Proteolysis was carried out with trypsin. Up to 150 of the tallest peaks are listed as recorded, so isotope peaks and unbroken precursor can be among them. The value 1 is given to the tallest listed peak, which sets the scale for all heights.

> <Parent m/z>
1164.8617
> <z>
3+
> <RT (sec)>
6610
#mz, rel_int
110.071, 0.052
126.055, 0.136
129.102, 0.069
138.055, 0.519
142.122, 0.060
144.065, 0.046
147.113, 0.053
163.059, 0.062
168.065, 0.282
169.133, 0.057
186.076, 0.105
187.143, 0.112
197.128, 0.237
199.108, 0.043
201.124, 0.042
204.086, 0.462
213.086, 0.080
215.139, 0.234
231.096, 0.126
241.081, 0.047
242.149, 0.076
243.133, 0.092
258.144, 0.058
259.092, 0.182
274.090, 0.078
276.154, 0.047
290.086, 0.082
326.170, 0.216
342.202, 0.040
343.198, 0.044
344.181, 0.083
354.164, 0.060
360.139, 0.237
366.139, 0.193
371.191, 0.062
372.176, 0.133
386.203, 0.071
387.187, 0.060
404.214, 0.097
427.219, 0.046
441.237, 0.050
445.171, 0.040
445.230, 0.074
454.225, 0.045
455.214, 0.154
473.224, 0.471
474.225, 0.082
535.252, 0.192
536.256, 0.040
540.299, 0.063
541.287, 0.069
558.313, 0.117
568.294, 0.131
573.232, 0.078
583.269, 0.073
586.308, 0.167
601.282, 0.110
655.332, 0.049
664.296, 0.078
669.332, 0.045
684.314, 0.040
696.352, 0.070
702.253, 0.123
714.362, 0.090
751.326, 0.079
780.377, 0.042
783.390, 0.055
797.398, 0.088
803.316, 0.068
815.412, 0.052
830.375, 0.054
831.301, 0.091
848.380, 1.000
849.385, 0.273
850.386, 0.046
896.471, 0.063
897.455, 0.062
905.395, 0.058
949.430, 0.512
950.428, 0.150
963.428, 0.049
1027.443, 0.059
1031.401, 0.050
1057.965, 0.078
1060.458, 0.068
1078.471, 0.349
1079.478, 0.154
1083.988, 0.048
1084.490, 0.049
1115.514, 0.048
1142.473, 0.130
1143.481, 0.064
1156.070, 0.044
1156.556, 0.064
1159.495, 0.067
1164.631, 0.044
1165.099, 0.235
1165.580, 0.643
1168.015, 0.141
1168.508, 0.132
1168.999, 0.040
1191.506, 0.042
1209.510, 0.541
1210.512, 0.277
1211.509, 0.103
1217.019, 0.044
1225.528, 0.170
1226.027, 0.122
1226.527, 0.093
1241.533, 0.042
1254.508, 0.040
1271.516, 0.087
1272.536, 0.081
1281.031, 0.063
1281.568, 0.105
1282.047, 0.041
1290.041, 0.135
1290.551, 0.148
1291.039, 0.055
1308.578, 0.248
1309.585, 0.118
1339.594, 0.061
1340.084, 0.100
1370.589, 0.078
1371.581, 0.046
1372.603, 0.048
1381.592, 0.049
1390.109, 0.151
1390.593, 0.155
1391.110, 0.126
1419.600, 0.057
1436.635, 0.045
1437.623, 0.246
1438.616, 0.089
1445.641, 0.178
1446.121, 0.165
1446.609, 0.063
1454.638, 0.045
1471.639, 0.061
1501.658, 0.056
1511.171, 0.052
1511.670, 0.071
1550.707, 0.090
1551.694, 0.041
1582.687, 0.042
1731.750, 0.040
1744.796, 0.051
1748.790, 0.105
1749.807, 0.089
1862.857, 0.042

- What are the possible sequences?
  LTEELQTVEN[+0.9840]GYHDNPTLEVMETPSEMQEK
Probability: 98%

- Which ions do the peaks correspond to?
  147.113 -> y1 | 276.154 -> y2 | 404.214 -> y3 | 535.252 -> y4 | 664.296 -> y5 | 751.326 -> y6 | 848.380 -> y7 | 949.430 -> y8 | 1078.471 -> y9 | 1209.510 -> y10 | 1308.578 -> y11 | 1437.623 -> y12 | 1550.707 -> y13 | 1748.790 -> y15 | 1862.857 -> y16 | 1057.965 -> y18^2 | 1168.015 -> y20^2 | 1225.528 -> y21^2 | 1290.041 -> y22^2 | 1339.594 -> y23^2 | 1390.109 -> y24^2 | 215.139 -> b2 | 344.181 -> b3 | 473.224 -> b4 | 586.308 -> b5 | 714.362 -> b6 | 815.412 -> b7 | 129.102 -> y1-18 | 258.144 -> y2-18 | 386.203 -> y3-18 | 387.187 -> y3-17 | 830.375 -> y7-18 | 1060.458 -> y9-18 | 1191.506 -> y10-18 | 1419.600 -> y12-18 | 1159.495 -> y20-17^2 | 1217.019 -> y21-17^2 | 1281.031 -> y22-18^2 | 1501.658 -> y26-18^2 | 197.128 -> b2-18 | 326.170 -> b3-18 | 455.214 -> b4-18 | 568.294 -> b5-18 | 696.352 -> b6-18 | 797.398 -> b7-18 | 896.471 -> b8-18 | 897.455 -> b8-17 | 963.428 -> b17-17^2 | 1083.988 -> b19-18^2 | 187.143 -> a2 | 445.230 -> a4 | 558.313 -> a5 | 199.108 -> int. PT | 201.124 -> int. TV | 213.086 -> int. TE-18 | 231.096 -> int. TE | 241.081 -> int. EE-18 | 242.149 -> int. LQ | 243.133 -> int. EL | 259.092 -> int. EE | 342.202 -> int. LEV | 343.198 -> int. LQT | 354.164 -> int. EEL-18 | 360.139 -> int. TEE | 371.191 -> int. ELQ | 372.176 -> int. EEL | 441.237 -> int. PTLE | 540.299 -> int. PTLEV | 573.232 -> int. PSEMQ | 110.071 -> imm(H) | 474.225 -> b4 13C | 536.256 -> y4 13C | 849.385 -> y7 13C | 850.386 -> y7 13C2 | 950.428 -> y8 13C | 1079.478 -> y9 13C | 1084.490 -> b19-18^2 13C | 1168.508 -> y20^2 13C | 1210.512 -> y10 13C | 1211.509 -> y10 13C2 | 1226.027 -> y21^2 13C | 1226.527 -> y21^2 13C2 | 1290.551 -> y22^2 13C | 1309.585 -> y11 13C | 1438.616 -> y12 13C | 1749.807 -> y15 13C

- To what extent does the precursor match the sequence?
  Since the calculated m/z is 1164.8605, the error works out to +1.0 ppm.

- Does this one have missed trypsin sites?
  Zero.

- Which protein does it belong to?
  Podocalyxin (Podxl, Q9R0M4), residues 441 to 470.